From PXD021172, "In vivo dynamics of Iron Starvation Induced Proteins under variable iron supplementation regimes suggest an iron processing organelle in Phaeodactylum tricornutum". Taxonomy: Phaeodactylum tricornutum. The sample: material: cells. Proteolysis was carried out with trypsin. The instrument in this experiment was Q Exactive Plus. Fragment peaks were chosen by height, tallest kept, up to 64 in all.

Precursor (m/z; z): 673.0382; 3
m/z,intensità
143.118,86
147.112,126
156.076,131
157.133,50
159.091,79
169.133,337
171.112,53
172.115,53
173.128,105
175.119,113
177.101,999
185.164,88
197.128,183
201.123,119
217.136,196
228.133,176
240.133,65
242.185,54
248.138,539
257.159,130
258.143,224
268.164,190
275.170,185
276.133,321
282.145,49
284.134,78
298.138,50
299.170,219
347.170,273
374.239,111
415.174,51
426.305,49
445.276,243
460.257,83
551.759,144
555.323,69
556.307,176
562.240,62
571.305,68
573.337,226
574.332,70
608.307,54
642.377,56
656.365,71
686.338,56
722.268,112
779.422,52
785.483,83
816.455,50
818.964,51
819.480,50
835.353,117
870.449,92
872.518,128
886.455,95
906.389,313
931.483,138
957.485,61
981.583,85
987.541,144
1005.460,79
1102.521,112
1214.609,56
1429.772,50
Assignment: [+57.0215]-FAALKLDDVDSIVQAVQK - fair
Fragment matches:
143.118  internal AV-CO
147.112  y1
171.112  internal AV
173.128  internal SI-CO
177.101  a1
201.123  internal SI
228.133  internal VQ
242.185  internal LK
248.138  a2
257.159  y2-H2O
258.143  y2-NH3
275.170  y2
276.133  b2
299.170  internal VQA
347.170  b3
374.239  y3
426.305  internal ALKL
445.276  y4
460.257  b4
556.307  y5-NH3
573.337  y5
779.422  y14++
785.483  y7
816.455  b7
872.518  y8
931.483  b8
987.541  y9
1214.609  b11-H2O